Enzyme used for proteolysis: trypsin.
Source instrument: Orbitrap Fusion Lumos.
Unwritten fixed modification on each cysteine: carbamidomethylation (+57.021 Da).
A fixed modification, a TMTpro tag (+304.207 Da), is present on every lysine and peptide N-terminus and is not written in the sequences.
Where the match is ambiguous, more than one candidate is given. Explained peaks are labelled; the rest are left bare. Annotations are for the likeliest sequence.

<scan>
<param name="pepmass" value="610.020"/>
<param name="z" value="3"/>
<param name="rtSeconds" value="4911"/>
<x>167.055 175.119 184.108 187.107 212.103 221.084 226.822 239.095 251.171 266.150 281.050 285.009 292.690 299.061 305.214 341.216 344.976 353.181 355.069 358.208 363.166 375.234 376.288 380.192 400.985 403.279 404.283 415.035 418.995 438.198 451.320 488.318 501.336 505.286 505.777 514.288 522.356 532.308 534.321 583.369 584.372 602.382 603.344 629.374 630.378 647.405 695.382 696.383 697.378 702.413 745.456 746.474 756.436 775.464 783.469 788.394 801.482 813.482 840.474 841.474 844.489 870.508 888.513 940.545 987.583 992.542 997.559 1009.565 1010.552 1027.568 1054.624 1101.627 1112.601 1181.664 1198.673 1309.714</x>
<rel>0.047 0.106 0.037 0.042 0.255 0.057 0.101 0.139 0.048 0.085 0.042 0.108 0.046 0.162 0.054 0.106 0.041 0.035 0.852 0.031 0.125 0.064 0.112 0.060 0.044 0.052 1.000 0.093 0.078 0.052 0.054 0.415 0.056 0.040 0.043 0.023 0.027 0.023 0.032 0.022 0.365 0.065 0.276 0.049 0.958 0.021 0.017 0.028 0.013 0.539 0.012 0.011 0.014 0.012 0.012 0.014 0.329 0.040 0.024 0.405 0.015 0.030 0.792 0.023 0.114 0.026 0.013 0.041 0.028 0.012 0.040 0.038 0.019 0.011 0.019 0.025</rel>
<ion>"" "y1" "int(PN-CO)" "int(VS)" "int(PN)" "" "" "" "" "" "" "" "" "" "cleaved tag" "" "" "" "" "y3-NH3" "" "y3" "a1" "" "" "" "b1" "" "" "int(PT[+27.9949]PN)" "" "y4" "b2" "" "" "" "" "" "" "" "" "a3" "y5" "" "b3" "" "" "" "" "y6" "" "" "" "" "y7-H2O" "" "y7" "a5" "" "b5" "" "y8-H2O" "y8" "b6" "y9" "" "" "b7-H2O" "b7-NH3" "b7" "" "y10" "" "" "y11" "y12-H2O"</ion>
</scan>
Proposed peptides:
#1 VPT[+27.9949]PNVSVVDLTVR [90%]
PTMs: formylation on T3
Elemental formula: C75[13C]7H139N19[15N]2O25
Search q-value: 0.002
Observed mass: 1827.038 Da
Order taken from the database: T12-V13